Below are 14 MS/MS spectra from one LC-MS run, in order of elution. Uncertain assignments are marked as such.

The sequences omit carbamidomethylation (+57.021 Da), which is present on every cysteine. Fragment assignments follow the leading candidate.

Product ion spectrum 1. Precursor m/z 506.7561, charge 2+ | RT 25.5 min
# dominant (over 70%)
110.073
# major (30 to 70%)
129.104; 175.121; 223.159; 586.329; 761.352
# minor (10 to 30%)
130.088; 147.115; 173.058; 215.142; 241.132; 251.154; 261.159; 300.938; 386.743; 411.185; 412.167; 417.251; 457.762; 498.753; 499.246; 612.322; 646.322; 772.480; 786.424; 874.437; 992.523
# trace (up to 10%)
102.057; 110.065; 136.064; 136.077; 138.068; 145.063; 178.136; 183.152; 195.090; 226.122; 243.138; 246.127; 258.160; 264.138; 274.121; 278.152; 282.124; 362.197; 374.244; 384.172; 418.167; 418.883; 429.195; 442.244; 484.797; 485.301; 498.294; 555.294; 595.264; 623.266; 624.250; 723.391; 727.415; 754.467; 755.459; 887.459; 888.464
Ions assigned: 175.12 = y1+ | 417.25 = y3+ | 646.32 = y5+ | 761.35 = y6+ | 874.44 = y7+ | 251.15 = b2+ | 223.16 = a2+ | 102.06 = E immonium | 110.07 = H immonium
ID: HIDNDIER picked at isotope +1 (98%)
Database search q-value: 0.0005 | Observed mass: 1011.498 Da (M+1 peak) | Residues whose order the peaks leave open: N4-D5, I6-E7

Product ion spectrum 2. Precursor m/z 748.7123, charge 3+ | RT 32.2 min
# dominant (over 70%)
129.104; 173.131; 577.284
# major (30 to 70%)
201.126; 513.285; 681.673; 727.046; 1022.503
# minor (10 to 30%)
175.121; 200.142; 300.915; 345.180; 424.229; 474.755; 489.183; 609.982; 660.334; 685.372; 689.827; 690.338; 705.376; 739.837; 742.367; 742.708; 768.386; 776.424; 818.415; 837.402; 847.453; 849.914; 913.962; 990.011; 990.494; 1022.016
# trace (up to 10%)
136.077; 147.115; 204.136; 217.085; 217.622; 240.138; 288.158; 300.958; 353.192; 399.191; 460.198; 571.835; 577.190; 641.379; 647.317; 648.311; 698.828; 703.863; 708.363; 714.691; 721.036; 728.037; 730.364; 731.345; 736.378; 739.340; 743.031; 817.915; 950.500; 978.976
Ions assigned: 175.12 = y1+ | 577.28 = y5+ | 705.38 = y6+ | 353.19 = y6++ | 776.42 = y7+ | 847.45 = y8+ | 424.23 = y8++ | 474.76 = y9++ | 647.32 = y12++ | 703.86 = y13++ | 768.39 = y14++ | 849.91 = y15++ | 913.96 = y16++ | 1022.02 = y18++ | 681.67 = y18+++ | 714.69 = y19+++ | 201.13 = b2+ | 288.16 = b3+ | 708.36 = b6+ | 837.40 = b7+ | 950.50 = b8+ | 648.31 = b11++ | 698.83 = b12++ | 513.29 = y5-CH4SO+ | 641.38 = y6-CH4SO+ | 736.38 = y14-CH4SO++ | 817.92 = y15-CH4SO++ | 399.19 = b4-H2O+ | 689.83 = b12-H2O++ | 173.13 = a2+ | 727.05 = parent-CH4SO+++ | 742.37 = parent-H2O+++ | 742.71 = parent-NH3+++ | 200.14 = internal-AK | 217.09 = internal-SE | 345.18 = internal-SEK | 136.08 = Y immonium | 818.42 = y15-CH4SO++ iso1
ID: TVSEKYELSEETAAKPASM(ox)R picked at isotope +1 (95%)
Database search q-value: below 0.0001 | Observed mass: 2243.115 Da (M+1 peak) | Residues whose order the peaks leave open: S9-E11, P16-M19

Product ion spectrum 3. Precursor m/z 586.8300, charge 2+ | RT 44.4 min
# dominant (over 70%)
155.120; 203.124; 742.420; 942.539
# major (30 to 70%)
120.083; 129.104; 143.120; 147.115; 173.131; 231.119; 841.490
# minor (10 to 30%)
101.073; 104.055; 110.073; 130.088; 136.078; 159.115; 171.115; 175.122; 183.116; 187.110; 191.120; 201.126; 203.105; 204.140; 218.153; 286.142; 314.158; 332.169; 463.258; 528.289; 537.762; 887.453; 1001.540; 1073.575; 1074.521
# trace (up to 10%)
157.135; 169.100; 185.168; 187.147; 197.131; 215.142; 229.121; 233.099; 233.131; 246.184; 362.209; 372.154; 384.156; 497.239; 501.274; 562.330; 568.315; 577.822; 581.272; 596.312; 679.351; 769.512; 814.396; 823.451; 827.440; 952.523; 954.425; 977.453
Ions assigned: 147.12 = y1+ | 246.18 = y2+ | 742.42 = y7+ | 841.49 = y8+ | 942.54 = y9+ | 1073.58 = y10+ | 231.12 = b2+ | 332.17 = b3+ | 129.10 = y1-H2O+ | 130.09 = y1-NH3+ | 463.26 = y9-NH3++ | 528.29 = y10-H2O++ | 314.16 = b3-H2O+ | 203.12 = a2+ | 577.82 = parent-H2O++ | 173.13 = internal-TV-CO | 183.12 = internal-TV-H2O | 201.13 = internal-TV | 233.10 = internal-MT | 384.16 = internal-GD(-h2o)TQ | 101.07 = Q immonium | 104.06 = M immonium
ID: VMTVGD(-h2o)TQLVK (45%); VMTVGDT(-h2o)QLVK (40%)
Observed mass: 1171.645 Da

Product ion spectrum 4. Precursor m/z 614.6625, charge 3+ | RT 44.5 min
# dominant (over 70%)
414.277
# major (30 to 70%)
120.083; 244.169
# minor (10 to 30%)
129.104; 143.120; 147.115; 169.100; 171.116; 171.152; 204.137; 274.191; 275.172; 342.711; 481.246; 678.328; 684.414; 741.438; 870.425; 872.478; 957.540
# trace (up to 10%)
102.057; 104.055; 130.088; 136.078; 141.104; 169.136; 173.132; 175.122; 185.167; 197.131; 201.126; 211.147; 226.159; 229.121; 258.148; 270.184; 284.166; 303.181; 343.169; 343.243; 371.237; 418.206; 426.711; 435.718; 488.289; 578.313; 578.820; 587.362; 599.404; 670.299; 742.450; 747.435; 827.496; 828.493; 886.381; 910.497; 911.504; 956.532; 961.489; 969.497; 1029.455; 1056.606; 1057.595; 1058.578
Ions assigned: 175.12 = y1+ | 274.19 = y2+ | 488.29 = y4+ | 587.36 = y5+ | 684.41 = y6+ | 342.71 = y6++ | 741.44 = y7+ | 872.48 = y8+ | 870.43 = b8+ | 435.72 = b8++ | 969.50 = b9+ | 284.17 = b3-CH4SO+ | 426.71 = b8-H2O++ | 258.15 = internal-TVG | 104.06 = M immonium
ID: M(ox)TVGHVTQVMGPVVDVR picked at isotope +1 (85%); MTVGH(ox)VTQVMGPVVDVR picked at isotope +1 (15%)
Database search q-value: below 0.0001 | Species: Brochothrix thermosphacta | Observed mass: 1840.966 Da (M+1 peak) | Residues whose order the peaks leave open: M1-Q8, V14-D15

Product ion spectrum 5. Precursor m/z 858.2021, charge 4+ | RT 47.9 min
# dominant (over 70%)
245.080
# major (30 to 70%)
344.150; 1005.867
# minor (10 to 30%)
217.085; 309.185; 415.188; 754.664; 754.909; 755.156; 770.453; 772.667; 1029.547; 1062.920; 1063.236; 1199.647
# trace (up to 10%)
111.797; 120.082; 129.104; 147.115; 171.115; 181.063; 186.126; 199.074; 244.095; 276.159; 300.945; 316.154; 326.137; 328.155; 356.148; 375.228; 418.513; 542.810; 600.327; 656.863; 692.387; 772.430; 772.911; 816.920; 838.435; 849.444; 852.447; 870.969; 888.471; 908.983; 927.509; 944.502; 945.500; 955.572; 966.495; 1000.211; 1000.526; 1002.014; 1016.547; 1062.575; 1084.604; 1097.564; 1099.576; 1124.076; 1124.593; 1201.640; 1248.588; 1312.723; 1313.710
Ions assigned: 147.12 = y1+ | 276.16 = y2+ | 375.23 = y3+ | 770.45 = y7+ | 955.57 = y9+ | 1084.60 = y10+ | 542.81 = y10++ | 1199.65 = y11+ | 600.33 = y11++ | 1312.72 = y12+ | 656.86 = y12++ | 692.39 = y13++ | 870.97 = y16++ | 927.51 = y17++ | 1005.87 = y27+++ | 1029.55 = y28+++ | 1062.58 = y29+++ | 245.08 = b2+ | 344.15 = b3+ | 415.19 = b4+ | 129.10 = y1-H2O+ | 326.14 = b3-H2O+ | 217.09 = a2+ | 316.15 = a3+ | 171.12 = internal-VA | 186.13 = internal-GK | 356.15 = internal-PEE
ID: DEVAPEELAHEKEVLTQQALN(deam)EGKPANIVEK (90%)
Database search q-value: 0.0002 | Species: Brochothrix thermosphacta | Observed mass: 3428.779 Da | Residues whose order the peaks leave open: D1-E2, P5-V14, T16-Q18, G23-K24, P25-I28

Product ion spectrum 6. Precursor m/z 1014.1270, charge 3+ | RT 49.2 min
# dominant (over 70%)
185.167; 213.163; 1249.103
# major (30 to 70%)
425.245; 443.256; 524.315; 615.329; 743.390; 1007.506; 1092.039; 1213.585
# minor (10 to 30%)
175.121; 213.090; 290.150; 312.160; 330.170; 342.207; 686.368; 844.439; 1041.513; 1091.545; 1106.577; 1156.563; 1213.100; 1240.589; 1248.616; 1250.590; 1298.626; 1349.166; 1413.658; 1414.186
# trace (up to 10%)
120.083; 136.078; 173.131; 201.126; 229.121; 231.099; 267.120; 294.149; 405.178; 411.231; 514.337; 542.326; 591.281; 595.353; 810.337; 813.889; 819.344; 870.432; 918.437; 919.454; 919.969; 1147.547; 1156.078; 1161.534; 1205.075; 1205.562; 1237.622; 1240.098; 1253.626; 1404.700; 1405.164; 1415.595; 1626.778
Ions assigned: 175.12 = y1+ | 615.33 = y5+ | 686.37 = y6+ | 743.39 = y7+ | 844.44 = y8+ | 1007.51 = y9+ | 1106.58 = y10+ | 1237.62 = y11+ | 819.34 = b16-H2O++ | 267.12 = a2+ | 120.08 = F immonium | 136.08 = Y immonium
ID: MYAGAAEDAHSYGETTFMVYTGAPQNTR picked at isotope +1 (90%)
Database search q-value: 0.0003 | Species: Brochothrix thermosphacta | Observed mass: 3039.359 Da (M+1 peak) | Residues whose order the peaks leave open: M1-F17, P24-T27

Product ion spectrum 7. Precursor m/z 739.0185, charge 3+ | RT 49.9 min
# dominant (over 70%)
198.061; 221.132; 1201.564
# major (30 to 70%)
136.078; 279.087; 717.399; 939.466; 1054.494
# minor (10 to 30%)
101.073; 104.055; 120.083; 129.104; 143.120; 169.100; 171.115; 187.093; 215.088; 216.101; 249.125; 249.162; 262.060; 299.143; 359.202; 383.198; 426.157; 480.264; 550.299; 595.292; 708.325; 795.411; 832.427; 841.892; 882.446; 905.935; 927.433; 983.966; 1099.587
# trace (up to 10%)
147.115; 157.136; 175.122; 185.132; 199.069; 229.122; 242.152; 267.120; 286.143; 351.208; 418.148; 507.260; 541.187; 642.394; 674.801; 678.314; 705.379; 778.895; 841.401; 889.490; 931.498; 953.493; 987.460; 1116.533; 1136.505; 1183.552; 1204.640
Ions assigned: 147.12 = y1+ | 351.21 = y3+ | 927.43 = y8+ | 841.40 = y15++ | 983.97 = y18++ | 249.13 = b2+ | 129.10 = y1-H2O+ | 221.13 = a2+ | 286.14 = internal-N(deam)GI | 104.06 = M immonium | 120.08 = F immonium | 136.08 = Y immonium
ID: TFN(deam)GIMITASHNPSDYNGFK (35%); TFNGIMITASHN(deam)PSDYNGFK (5%)
Observed mass: 2214.034 Da

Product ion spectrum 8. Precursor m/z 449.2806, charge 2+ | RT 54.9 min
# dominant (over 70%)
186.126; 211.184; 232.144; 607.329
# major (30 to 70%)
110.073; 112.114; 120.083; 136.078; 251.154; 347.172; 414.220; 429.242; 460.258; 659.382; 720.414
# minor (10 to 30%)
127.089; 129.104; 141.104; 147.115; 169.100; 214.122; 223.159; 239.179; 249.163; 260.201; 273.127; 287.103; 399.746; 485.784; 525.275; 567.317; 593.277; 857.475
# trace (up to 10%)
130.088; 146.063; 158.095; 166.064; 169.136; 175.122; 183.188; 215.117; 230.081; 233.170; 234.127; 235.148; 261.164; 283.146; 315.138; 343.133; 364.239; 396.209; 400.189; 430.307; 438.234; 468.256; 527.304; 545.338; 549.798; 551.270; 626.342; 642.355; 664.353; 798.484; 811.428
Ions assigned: no ion series assigned
ID: no reliable match
Observed mass: 896.547 Da

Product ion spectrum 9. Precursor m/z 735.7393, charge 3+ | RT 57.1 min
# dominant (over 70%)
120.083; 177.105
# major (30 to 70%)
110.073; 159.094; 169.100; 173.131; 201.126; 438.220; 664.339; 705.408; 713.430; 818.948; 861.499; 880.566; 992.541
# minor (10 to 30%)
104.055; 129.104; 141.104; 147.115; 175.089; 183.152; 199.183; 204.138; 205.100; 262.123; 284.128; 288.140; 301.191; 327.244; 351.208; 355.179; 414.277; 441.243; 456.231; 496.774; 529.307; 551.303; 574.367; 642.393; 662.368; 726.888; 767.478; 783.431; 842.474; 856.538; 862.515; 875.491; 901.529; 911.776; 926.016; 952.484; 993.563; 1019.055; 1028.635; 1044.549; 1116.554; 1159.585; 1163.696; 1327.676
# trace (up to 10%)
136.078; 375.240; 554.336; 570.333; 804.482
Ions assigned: 375.24 = y3+ | 856.54 = y8+ | 662.37 = y12++ | 726.89 = y13++ | 783.43 = y14++ | 818.95 = y15++ | 875.49 = y16++ | 926.02 = y17++ | 1019.06 = y18++ | 169.10 = b2+ | 355.18 = b3+ | 456.23 = b4+ | 438.22 = b4-H2O+ | 551.30 = b5-H2O+ | 141.10 = a2+ | 110.07 = H immonium | 159.09 = W immonium
ID: (+26)-AAWTIALESQDHPTALVLSR (35%)
Observed mass: 2204.196 Da

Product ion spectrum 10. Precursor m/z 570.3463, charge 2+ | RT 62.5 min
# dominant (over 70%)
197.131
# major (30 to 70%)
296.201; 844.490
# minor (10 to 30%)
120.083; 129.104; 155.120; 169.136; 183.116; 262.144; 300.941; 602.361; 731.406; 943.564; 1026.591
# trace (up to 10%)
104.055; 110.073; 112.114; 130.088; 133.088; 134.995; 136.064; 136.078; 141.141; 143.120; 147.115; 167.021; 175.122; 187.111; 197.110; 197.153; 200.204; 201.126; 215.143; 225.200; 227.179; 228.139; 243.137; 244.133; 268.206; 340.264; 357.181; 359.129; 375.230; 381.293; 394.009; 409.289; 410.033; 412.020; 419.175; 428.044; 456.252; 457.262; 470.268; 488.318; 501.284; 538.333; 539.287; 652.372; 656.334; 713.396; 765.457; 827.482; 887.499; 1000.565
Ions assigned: 147.12 = y1+ | 262.14 = y2+ | 375.23 = y3+ | 488.32 = y4+ | 602.36 = y5+ | 731.41 = y6+ | 844.49 = y7+ | 943.56 = y8+ | 197.13 = b2+ | 296.20 = b3+ | 409.29 = b4+ | 538.33 = b5+ | 652.37 = b6+ | 765.46 = b7+ | 129.10 = y1-H2O+ | 130.09 = y1-NH3+ | 244.13 = y2-H2O+ | 713.40 = y6-H2O+ | 112.11 = a1+ | 169.14 = a2+ | 268.21 = a3+ | 381.29 = a4+ | 215.14 = internal-IE-CO | 227.18 = internal-LL | 228.14 = internal-NL | 243.14 = internal-IE | 357.18 = internal-IEN | 456.25 = internal-VIEN | 470.27 = internal-IENL
ID: (+26)-IGVIENLLDK (75%)
Observed mass: 1138.678 Da

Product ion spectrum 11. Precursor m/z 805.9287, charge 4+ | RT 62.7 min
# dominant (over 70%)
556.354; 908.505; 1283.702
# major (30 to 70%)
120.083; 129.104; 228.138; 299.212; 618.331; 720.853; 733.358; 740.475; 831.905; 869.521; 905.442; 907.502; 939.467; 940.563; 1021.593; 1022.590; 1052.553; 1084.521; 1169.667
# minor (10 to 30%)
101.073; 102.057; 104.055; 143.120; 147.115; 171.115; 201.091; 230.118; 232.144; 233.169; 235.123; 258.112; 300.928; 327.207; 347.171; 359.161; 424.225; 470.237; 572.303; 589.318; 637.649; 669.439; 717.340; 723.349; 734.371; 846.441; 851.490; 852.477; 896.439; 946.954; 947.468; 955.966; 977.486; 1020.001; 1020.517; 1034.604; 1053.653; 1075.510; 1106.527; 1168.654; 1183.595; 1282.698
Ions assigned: 147.12 = y1+ | 556.35 = y6+ | 669.44 = y7+ | 740.48 = y8+ | 869.52 = y9+ | 940.56 = y10+ | 1053.65 = y11+ | 235.12 = b2+ | 831.91 = b14++ | 905.44 = b15++ | 955.97 = b16++ | 637.65 = b16+++ | 1020.00 = b17++ | 1084.52 = b18++ | 723.35 = b18+++ | 129.10 = y1-H2O+ | 299.21 = y3-H2O+ | 896.44 = b15-H2O++ | 946.95 = b16-H2O++ | 1075.51 = b18-H2O++ | 359.16 = internal-TQE | 101.07 = Q immonium | 102.06 = E immonium | 104.06 = M immonium | 120.08 = F immonium
ID: HPETN(deam)EVMIRPDELFTQEIAEAIPAAGIK (70%)
Observed mass: 3219.686 Da

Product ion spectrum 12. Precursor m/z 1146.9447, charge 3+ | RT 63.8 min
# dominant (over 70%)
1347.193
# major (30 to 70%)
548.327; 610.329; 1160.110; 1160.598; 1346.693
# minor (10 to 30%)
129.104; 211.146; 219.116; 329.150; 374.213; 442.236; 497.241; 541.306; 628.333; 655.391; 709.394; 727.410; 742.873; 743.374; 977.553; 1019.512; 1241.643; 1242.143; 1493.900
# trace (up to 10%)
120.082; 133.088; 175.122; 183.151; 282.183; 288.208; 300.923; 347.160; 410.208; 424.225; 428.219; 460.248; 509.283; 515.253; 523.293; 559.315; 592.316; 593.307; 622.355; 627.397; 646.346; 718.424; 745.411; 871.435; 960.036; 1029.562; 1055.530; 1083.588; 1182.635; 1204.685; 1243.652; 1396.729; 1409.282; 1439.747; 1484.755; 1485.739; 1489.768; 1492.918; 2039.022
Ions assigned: 175.12 = y1+ | 548.33 = y4+ | 718.42 = y6+ | 1083.59 = y9+ | 1182.64 = y10+ | 1019.51 = y17++ | 1160.11 = y20++ | 1241.64 = y21++ | 1346.69 = y23++ | 1439.75 = y25++ | 347.16 = b4+ | 460.25 = b5+ | 559.32 = b6+ | 646.35 = b7+ | 745.41 = b8+ | 329.15 = b4-H2O+ | 442.24 = b5-H2O+ | 541.31 = b6-H2O+ | 628.33 = b7-H2O+ | 727.41 = b8-H2O+ | 1242.14 = b23-H2O++ | 1484.76 = b28-H2O++ | 282.18 = internal-PLA | 374.21 = internal-PIY | 655.39 = internal-PIYPLA | 120.08 = F immonium | 1347.19 = y23++ iso1
ID: TTGSIVSVPIYPLAPQNSYHEVFSMAVPLYR picked at isotope +2 (90%)
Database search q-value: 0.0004 | Observed mass: 3437.812 Da (M+2 peak) | Residues whose order the peaks leave open: T1-S4, P9-I10, P12-A14, P15-E21, F23-M25, A26-V27, P28-Y30

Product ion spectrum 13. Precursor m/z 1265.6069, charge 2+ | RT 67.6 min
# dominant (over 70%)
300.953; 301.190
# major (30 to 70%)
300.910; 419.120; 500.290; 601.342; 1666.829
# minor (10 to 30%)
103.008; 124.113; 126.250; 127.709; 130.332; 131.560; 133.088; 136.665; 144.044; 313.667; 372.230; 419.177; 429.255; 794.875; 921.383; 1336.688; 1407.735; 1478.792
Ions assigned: 301.19 = y3+ | 372.23 = y4+ | 429.26 = y5+ | 500.29 = y6+ | 601.34 = y7+ | 1336.69 = y14+ | 1407.74 = y15+ | 1478.79 = y16+ | 1666.83 = y18+ | 921.38 = b9+
ID: ADVQTM(ox)AMGMAASMGSFLLTAGAPGK (55%); ADVQTMAM(ox)GMAASMGSFLLTAGAPGK (30%)
Species: Brochothrix thermosphacta | Observed mass: 2529.199 Da

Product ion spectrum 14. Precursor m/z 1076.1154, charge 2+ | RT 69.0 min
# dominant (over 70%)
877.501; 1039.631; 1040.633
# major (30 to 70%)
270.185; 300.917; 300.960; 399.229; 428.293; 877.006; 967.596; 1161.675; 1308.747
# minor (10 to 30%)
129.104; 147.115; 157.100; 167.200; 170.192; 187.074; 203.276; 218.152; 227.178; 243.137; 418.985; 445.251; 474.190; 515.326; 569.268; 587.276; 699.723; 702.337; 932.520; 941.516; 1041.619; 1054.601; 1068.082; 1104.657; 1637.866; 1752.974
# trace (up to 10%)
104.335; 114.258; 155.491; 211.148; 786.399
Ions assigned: 147.12 = y1+ | 218.15 = y2+ | 428.29 = y4+ | 515.33 = y5+ | 967.60 = y9+ | 1104.66 = y10+ | 1161.68 = y11+ | 1308.75 = y12+ | 1752.97 = y16+ | 877.01 = y16++ | 941.52 = y17++ | 157.10 = b1+ | 270.19 = b2+ | 399.23 = b3+ | 932.52 = y17-H2O++ | 129.10 = a1+ | 445.25 = internal-PTFV | 877.50 = y16++ iso1
ID: (carb)-LIEPTFVFGHPLEISPLAK (85%)
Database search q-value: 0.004 | Species: Brochothrix thermosphacta | Observed mass: 2150.216 Da | Residues whose order the peaks leave open: P4-V7, P11-I14, P16-L17

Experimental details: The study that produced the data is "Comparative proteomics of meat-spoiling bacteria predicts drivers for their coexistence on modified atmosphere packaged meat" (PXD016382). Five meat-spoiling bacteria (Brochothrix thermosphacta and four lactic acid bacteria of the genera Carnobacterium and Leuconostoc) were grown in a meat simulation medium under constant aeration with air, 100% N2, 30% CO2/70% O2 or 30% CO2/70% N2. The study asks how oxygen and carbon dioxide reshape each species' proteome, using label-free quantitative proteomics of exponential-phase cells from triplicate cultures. Sample conditions: material: bacterial cells; medium: meat simulation medium; time: exponential growth phase. Peptides were generated by digestion with trypsin. These are HCD spectra acquired on Q Exactive HF-X.